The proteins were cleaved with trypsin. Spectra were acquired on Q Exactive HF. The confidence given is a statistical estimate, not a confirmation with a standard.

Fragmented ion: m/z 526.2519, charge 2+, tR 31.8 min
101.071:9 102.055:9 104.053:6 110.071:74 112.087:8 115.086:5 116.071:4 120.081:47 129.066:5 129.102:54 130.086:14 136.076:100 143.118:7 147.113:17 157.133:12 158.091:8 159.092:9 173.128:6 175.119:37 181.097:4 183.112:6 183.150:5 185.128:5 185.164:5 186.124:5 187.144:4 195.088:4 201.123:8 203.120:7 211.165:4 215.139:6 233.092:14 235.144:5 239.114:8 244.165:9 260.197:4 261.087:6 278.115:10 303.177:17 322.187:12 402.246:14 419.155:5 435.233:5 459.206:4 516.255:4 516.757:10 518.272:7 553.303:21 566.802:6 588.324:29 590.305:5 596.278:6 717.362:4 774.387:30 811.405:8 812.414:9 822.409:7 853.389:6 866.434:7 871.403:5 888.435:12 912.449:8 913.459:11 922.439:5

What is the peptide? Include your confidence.
  YNGEWVGAR, probability 99%

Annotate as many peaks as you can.
imm. E = 102.055, imm. R-NH3 = 112.087, imm. Y = 136.076, y1-NH3 = 158.091, imm. W = 159.092, y1 = 175.119, b2-NH3 = 261.087, b2 = 278.115, y3 = 303.177, y4 = 402.246, y5 = 588.324, y6 = 717.362, y7 = 774.387, y8-NH3 = 871.403, y8 = 888.435

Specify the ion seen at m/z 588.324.
Ion y5 is the peak at m/z 588.324: the last 5 residues (WVGAR), charge 1+.

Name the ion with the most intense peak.
What appears at m/z 136.076 is imm. Y, namely the immonium ion of tyrosine.